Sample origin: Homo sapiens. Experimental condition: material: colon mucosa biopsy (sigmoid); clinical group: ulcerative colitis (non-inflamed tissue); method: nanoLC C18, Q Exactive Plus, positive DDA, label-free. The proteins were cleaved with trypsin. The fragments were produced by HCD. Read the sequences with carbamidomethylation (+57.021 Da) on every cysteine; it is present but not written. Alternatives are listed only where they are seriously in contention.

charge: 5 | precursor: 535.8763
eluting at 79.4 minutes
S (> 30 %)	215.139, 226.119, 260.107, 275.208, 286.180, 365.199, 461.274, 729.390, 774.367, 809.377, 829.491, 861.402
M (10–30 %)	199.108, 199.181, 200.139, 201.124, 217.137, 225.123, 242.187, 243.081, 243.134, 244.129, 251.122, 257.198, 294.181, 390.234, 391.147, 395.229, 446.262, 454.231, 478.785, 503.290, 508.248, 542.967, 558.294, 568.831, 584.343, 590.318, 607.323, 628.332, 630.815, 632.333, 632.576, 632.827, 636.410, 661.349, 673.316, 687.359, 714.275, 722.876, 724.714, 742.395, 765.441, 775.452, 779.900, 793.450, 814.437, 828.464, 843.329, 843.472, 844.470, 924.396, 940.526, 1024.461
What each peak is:
* 275.208 = y2 +KK
* 390.234 = y3 +D
* 461.274 = y4 +A
* 590.318 = y5 +E
* 661.349 = y6 +A
* 630.815 = y11 2+
* 687.359 = y12 2+ +I
* 722.876 = y13 2+ +A
* 779.900 = y14 2+ +N
* 724.714 = y19 3+
* 260.107 = b2 +MQ
* 391.147 = b3 +M
* 632.333 = b5 +LK
* 257.198 = y2-H2O
* 243.081 = b2-NH3
Candidates:
  MQMLKLDKENAIDRAEQAEADKK (toss-up, 50%)
  MQMLKLDKENALDRAEQAEADKK (toss-up, 50%)
Leucine and isoleucine cannot be told apart here.
Measured neutral mass: 2674.345 Da